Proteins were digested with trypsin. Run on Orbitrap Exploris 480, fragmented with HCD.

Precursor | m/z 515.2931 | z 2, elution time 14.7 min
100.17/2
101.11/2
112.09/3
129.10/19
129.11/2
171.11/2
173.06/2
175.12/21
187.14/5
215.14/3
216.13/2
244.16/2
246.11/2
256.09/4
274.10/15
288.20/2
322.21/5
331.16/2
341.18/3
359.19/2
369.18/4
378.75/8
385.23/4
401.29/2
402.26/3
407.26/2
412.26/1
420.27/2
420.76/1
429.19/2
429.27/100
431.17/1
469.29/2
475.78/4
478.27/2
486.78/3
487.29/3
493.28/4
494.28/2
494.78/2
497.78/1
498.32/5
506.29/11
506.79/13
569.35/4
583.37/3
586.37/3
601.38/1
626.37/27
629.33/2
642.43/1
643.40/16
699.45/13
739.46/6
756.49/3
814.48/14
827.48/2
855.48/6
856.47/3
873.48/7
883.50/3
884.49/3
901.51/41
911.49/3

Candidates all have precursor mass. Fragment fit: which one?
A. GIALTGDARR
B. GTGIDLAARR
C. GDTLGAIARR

(C)

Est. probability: 0.99
Fragment matches: 175.12: y1; 402.26: y3; 586.37: y5; 643.40: y6; 322.21: y6 2+; 756.49: y7; 378.75: y7 2+; 429.27: y8 2+; 486.78: y9 2+; 173.06: b2; 274.10: b3; 385.23: y3-NH3; 498.32: y4-NH3; 569.35: y5-NH3; 626.37: y6-NH3; 739.46: y7-NH3; 420.27: y8-H2O 2+; 420.76: y8-NH3 2+; 478.27: y9-NH3 2+; 256.09: b3-H2O; 369.18: b4-H2O; 246.11: a3; 506.29: precursor-H2O 2+; 171.11: int(LG); 187.14: int(TL-CO); 215.14: int(TL); 112.09: R-NH3 immonium; 129.11: R immonium; 506.79: precursor-H2O 2+ isotope
Likely co-fragmented peptide: KSDGQLILR, charge 2, m/z 515.31; its peaks: 216.13: b2; 288.20: y2; 331.16: b3; 401.29: y3; 629.33: b6; 642.43: y5; 699.45: y6; 814.48: y7; 901.51: y8